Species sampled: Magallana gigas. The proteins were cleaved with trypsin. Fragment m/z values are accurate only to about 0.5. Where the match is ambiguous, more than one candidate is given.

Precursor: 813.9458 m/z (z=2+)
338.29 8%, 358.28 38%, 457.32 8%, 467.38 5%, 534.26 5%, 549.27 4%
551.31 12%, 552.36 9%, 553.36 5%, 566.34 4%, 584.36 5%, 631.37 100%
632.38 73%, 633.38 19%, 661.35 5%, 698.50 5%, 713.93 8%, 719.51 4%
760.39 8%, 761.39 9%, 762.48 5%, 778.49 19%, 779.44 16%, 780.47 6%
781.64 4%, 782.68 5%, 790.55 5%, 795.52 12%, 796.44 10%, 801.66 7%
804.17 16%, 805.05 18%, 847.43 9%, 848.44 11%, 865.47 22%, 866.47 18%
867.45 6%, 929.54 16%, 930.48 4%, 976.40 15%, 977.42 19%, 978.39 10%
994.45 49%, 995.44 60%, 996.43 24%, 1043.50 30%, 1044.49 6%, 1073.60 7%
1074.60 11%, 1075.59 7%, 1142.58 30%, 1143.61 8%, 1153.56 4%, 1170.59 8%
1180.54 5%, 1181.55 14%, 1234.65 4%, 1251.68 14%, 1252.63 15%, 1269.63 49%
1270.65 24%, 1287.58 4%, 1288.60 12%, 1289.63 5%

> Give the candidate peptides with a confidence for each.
{"SLNGIVNPFDLVPNK": "very high"}

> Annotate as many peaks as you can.
y(3)	358.28
y(8)	929.54
y(9)	1043.50
y(10)	1142.58
y(13)^2	713.93
b(6)	584.36
b(7)	698.50
b(8)	795.52
b(11)	1170.59
b(12)	1269.63
y(14)-H2O^2	761.39
b(5)-H2O	467.38
b(6)-H2O	566.34
b(8)-NH3	778.49
b(11)-NH3	1153.56
b(12)-H2O	1251.68
b(12)-NH3	1252.63
p-H2O^2	805.05
y(8) iso1	930.48
y(9) iso1	1044.49
y(10) iso1	1143.61
b(12) iso1	1270.65

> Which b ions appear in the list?
b6, b7, b8, b11 and b12.

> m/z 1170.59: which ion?
m/z 1170.59 is due to b(11), that is, the first 11 residues (SLNGIVNPFDL), charge 1+.